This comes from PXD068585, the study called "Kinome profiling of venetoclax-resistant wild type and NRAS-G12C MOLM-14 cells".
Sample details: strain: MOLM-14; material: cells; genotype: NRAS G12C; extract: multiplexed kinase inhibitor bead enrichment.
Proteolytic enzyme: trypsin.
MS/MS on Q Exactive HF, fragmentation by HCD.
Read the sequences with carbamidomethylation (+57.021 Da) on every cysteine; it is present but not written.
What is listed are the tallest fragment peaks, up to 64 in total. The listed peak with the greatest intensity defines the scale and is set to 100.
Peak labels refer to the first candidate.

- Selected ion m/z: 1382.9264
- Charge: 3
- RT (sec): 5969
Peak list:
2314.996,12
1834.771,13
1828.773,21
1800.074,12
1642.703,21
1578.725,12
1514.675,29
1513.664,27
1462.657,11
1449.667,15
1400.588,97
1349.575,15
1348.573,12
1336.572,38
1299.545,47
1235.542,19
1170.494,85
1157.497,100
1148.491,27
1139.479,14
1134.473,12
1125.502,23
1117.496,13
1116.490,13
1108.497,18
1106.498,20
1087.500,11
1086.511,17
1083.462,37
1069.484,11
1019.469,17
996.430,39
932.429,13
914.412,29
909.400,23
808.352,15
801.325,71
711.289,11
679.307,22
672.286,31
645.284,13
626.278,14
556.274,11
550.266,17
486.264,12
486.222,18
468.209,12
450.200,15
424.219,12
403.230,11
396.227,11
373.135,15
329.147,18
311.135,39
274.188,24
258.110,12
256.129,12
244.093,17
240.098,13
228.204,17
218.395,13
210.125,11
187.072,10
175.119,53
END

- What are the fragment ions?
  175.119 (y1), 274.188 (y2), 403.230 (y3), 550.266 (y4), 679.307 (y5), 808.352 (y6), 909.400 (y7), 996.430 (y8), 1083.462 (y9), 1170.494 (y10), 1299.545 (y11), 1400.588 (y12), 1513.664 (y13), 1642.703 (y14), 1828.773 (y16), 1157.497 (y21²⁺), 258.110 (b2), 329.147 (b3), 556.274 (b5), 1086.511 (b10), 1348.573 (b12), 486.264 (y4-CH4SO), 932.429 (y8-CH4SO), 1019.469 (y9-CH4SO), 1106.498 (y10-CH4SO), 1235.542 (y11-CH4SO), 1449.667 (y13-CH4SO), 1578.725 (y14-CH4SO), 1125.502 (y21-CH4SO²⁺), 1148.491 (y21-H2O²⁺), 240.098 (b2-H2O), 311.135 (b3-H2O), 424.219 (b4-H2O), 626.278 (b6-NH3), 1069.484 (b10-NH3), 187.072 (int EG), 244.093 (int EN), 256.129 (int PGT), 373.135 (int NEE), 486.222 (int INEE), 1349.575 (b12 M+1), 1514.675 (y13 M+1)

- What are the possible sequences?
  EQAINSSENIM[+15.9949]DINEEPGTTEGEEITESSSTEEM[+15.9949]EVR (confident)

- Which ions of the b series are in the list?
  b2, b3, b5, b10 and b12.